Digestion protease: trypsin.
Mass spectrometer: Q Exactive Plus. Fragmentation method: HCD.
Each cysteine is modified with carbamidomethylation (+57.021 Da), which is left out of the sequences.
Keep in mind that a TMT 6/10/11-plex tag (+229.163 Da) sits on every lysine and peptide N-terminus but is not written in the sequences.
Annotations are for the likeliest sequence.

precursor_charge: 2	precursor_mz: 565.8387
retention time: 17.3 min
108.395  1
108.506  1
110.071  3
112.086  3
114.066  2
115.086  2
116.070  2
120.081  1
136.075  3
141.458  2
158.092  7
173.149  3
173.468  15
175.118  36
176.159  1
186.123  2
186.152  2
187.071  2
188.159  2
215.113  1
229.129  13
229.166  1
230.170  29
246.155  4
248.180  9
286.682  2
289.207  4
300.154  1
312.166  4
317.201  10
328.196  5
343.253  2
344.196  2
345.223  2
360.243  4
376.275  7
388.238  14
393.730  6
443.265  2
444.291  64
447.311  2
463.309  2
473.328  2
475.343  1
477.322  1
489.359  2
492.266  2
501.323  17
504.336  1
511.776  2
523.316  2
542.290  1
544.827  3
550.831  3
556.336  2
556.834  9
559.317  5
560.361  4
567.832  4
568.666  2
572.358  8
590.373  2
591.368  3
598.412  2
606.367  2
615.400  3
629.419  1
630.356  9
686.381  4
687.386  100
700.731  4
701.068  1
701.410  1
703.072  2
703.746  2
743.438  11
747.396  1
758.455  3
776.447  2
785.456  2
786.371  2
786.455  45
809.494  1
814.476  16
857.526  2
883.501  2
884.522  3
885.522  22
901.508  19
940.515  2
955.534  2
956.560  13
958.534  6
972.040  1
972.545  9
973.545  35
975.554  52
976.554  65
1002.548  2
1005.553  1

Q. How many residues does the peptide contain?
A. Number of residues: 9.

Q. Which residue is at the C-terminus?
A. It is arginine (R).

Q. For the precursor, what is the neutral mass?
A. It comes to 1129.663 Da, via (m/z − 1.00728) × 2.

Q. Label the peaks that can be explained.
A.
y1 +R 175.118
y2 +A 246.155
y3 +V 345.223
y4 +V 444.291
y5 +D 559.317
y6 +A 630.356
y7 +I 743.438
y8 +A 814.476
b1 +S 317.201
b2 +A 388.238
b3 +I 501.323
b4 +A 572.358
b5 +D 687.386
b6 +V 786.455
b7 +V 885.522
b8 +A 956.560
y1-NH3 158.092
y2-NH3 229.129
y3-NH3 328.196
y5-NH3 542.290
a1 289.207
a2 360.243
a3 473.328
a6 758.455
a7 857.526
precursor-H2O^2+ 556.834
int AD 187.071
int IAD 300.154
immonium R-NH3 112.086
whole tag 230.170

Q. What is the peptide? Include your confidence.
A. SAIADVVAR [99%]